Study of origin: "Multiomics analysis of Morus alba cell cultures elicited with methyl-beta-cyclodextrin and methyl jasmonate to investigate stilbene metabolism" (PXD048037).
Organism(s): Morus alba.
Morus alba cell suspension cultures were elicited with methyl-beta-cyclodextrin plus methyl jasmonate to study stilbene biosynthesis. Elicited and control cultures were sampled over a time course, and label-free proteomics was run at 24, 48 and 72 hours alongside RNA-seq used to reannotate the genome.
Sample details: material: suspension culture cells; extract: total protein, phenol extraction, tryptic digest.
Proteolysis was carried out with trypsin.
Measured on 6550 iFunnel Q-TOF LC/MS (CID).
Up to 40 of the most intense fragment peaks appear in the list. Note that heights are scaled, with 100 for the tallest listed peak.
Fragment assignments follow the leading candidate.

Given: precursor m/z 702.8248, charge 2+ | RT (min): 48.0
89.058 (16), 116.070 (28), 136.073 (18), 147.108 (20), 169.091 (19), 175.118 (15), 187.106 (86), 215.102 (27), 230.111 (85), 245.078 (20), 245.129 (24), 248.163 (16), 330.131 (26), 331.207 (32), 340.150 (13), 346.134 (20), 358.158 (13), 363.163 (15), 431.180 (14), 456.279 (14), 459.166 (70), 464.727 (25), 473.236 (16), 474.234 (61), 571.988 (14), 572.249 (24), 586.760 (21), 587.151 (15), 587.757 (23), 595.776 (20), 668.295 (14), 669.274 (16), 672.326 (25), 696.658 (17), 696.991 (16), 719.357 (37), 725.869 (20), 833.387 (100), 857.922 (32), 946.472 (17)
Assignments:
  175.118 y1 +R
  331.207 y3 +GV
  719.357 y7
  833.387 y8 +N
  946.472 y9 +I
  595.776 y11²⁺ +DE
  215.102 b2 +DV
  330.131 b3 +D
  459.166 b4 +E
  572.249 b5 +I
  464.727 y9-H2O²⁺
  586.760 y11-H2O²⁺
  668.295 b6-H2O
  669.274 b6-NH3
  187.106 a2
  245.078 internal-DE
  340.150 internal-DEI-H2O
  358.158 internal-DEI
Assignment: DVDEINGCDIGVR (99%)
Molecular formula: C56H93N17O23S
Mass error: -0.0 ppm
Explained intensity: 52%
Backbone bonds with an ion: 7 of 12
Precursor neutral mass: 1403.635 Da
Order not shown by the fragments: D1-V2, G7-I10, G11-V12